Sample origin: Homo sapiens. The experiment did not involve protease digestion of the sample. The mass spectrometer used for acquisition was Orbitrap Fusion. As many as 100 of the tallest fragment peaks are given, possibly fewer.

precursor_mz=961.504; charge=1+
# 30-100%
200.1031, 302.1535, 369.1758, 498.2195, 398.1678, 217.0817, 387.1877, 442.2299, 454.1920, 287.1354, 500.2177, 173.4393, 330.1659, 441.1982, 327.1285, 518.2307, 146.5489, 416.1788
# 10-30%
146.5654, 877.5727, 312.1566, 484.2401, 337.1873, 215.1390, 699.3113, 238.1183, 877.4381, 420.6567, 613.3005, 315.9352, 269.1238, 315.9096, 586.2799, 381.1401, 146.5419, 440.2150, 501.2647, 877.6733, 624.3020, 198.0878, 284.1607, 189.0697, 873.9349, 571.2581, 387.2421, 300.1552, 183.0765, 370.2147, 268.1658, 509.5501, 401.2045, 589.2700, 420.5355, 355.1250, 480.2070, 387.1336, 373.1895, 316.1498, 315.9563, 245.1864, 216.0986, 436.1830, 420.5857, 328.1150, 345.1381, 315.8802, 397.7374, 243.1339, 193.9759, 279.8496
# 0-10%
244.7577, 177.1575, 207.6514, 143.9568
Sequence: AQSELGMLL 0.98
PTMs: none
Elemental formula: C41H72N10O14S
Share of listed intensity explained: 15%
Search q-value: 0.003
Protein match: Zinc finger protein 446 (ZNF446, Q9NWS9)
Protein's organism: Homo sapiens
Measured neutral mass: 960.497 Da
Stretches of unproven order: A1-Q2, L5-G6
Fragment ions: y2 245.1864 | b2 200.1031 | b3 287.1354 | b4 416.1788 | b6 586.2799 | b4-H2O 398.1678 | b7-H2O 699.3113